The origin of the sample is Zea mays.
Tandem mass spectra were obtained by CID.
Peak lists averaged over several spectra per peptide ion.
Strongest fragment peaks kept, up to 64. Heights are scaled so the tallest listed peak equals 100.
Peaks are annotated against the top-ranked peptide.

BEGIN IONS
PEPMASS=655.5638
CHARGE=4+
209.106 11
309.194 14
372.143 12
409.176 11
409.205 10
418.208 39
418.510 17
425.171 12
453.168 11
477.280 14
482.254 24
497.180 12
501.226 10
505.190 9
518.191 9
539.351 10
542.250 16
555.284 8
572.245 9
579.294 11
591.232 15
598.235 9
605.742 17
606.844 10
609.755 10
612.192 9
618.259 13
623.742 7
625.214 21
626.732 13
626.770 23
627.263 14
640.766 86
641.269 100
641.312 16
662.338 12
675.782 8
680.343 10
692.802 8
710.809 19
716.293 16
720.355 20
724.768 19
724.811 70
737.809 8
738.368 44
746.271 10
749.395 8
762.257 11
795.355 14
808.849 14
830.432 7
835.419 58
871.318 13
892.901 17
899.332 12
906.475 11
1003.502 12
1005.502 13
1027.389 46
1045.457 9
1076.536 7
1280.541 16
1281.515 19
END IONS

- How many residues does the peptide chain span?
  Number of residues: 26.

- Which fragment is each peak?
  372.143 [y(3) +DTH], 542.250 [y(5) +AV], 641.312 [y(6) +V], 738.368 [y(7) +P], 835.419 [y(8) +P], 418.208 [y(8)++], 906.475 [y(9) +A], 1003.502 [y(10) +P], 209.106 [b(2) +AH], 453.168 [b(4) +DE], 625.214 [b(6) +GD], 762.257 [b(7) +H], 899.332 [b(8) +H], 1027.389 [b(9) +Q], 591.232 [b(11)++ +PG], 1280.541 [b(12) +V], 640.766 [b(12)++], 724.811 [b(14)++ +PA], 808.849 [b(16)++ +PA], 892.901 [b(18)++ +PA], 720.355 [y(7)-H2O], 409.205 [y(8)-H2O++], 505.190 [b(9)-H2O++], 716.293 [b(14)-NH3++], 425.171 [a(4)], 482.254 [PVAVD internal], 641.269 [b(12)++ isotope]

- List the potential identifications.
  #1 AHDEGDHHQPGVPAPAPAPPVAVDTH | 99%

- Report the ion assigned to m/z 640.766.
  The peak at m/z 640.766 is assigned to b(12)++, which represents the first 12 residues (AHDEGDHHQPGV), charge 2+.

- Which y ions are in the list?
  y3, y5, y6, y7, y8, y9 and y10.